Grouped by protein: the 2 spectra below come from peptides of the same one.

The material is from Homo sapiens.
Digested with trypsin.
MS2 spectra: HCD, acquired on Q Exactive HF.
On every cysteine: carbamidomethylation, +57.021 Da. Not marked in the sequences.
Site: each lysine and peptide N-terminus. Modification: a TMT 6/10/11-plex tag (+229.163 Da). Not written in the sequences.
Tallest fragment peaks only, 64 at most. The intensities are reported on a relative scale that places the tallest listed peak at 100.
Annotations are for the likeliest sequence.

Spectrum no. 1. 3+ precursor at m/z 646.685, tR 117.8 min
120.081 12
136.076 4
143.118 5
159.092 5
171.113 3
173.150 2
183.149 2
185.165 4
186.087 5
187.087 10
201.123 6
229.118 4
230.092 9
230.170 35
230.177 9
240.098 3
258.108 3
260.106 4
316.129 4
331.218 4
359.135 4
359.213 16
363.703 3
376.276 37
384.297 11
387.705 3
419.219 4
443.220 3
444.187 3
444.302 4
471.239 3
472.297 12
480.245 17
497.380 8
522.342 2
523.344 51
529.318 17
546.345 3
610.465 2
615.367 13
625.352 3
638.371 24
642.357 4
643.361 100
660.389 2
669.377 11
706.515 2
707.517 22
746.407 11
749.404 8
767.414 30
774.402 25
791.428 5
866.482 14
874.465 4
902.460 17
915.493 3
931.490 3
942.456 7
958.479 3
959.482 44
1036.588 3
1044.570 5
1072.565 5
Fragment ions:
376.276: y1 +K
523.344: y2 +F
638.371: y3 +D
767.414: y4 +E
866.482: y5 +V
1036.588: y7 +GL
359.213: b1 +E
472.297: b2 +L
529.318: b3 +G
643.361: b4 +N
774.402: b5 +M
902.460: b6 +Q
959.482: b7 +G
1072.565: b8 +L
749.404: y4-H2O
625.352: b4-H2O
942.456: b7-NH3
331.218: a1
444.302: a2
615.367: a4
746.407: a5
874.465: a6
931.490: a7
1044.570: a8
143.118: internal LG-CO
171.113: internal LG
186.087: internal QG
201.123: internal VE-CO
229.118: internal VE
260.106: internal MQ
120.081: immonium F
230.170: tag ion
Best candidate: ELGNMQGLVEDFK
Match confidence: firm

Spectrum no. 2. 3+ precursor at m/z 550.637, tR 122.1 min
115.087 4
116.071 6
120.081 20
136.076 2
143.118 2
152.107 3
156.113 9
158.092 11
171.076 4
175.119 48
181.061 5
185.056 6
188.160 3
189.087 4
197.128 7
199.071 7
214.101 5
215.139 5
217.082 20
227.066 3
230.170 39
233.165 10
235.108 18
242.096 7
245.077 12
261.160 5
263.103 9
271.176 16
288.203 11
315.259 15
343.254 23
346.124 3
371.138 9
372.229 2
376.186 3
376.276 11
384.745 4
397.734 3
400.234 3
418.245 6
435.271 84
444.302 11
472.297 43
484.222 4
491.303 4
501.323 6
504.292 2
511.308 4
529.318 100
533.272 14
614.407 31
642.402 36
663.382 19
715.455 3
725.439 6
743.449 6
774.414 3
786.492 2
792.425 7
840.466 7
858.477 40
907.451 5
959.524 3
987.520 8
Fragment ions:
175.119: y1 +R
288.203: y2 +L
435.271: y3 +F
663.382: y5 +IN[Deamidated]
792.425: y6 +E
907.451: y7 +D
343.254: b1 +L
472.297: b2 +E
529.318: b3 +G
642.402: b4 +L
743.449: b5 +T
858.477: b6 +D
987.520: b7 +E
158.092: y1-NH3
271.176: y2-NH3
418.245: y3-NH3
533.272: y4-NH3
774.414: y6-H2O
511.308: b3-H2O
725.439: b5-H2O
840.466: b6-H2O
315.259: a1
444.302: a2
501.323: a3
614.407: a4
715.455: a5
959.524: a7
189.087: internal TD-CO
197.128: internal LT-H2O
199.071: internal TD-H2O
215.139: internal LT
217.082: internal TD
227.066: internal DE-H2O
233.165: internal FL-CO
235.108: internal N[Deamidated]F-CO
245.077: internal DE
261.160: internal FL
263.103: internal N[Deamidated]F
346.124: internal TDE
376.186: internal IN[Deamidated]F
120.081: immonium F
230.170: tag ion
Best candidate: LEGLTDEIN[Deamidated]FLR
Match confidence: firm

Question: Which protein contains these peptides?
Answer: Keratin, type II cytoskeletal 8 (KRT8, P05787).

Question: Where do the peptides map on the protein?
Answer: ELGNMQGLVEDFK (164-176), LEGLTDEINFLR (214-225).

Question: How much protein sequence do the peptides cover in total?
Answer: 25 of 483 amino acid residues (5%).